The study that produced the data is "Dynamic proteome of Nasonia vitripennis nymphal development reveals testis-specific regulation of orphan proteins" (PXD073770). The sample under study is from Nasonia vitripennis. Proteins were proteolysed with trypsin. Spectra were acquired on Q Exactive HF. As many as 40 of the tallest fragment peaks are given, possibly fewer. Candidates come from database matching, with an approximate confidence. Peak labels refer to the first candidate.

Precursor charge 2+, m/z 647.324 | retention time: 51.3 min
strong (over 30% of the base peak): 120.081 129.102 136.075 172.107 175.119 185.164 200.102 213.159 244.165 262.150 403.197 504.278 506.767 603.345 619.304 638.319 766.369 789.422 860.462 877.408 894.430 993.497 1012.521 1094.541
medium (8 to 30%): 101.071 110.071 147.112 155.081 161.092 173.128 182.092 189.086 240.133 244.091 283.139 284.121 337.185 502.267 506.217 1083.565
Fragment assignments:
175.119	y1
262.150	y2
506.217	y4
619.304	y5
766.369	y6
894.430	y7
993.497	y8
1094.541	y9
200.102	b2
877.408	y7-NH3
182.092	b2-H2O
283.139	b3-H2O
284.121	b3-NH3
101.071	a1
172.107	a2
638.319	parent-H2O++
120.081	imm. F
Proposed sequence: QATVQFLEDSR
P(correct): 99%
Modifications: none; Formula: C55H88N16O20; Bond coverage: 8 of 10; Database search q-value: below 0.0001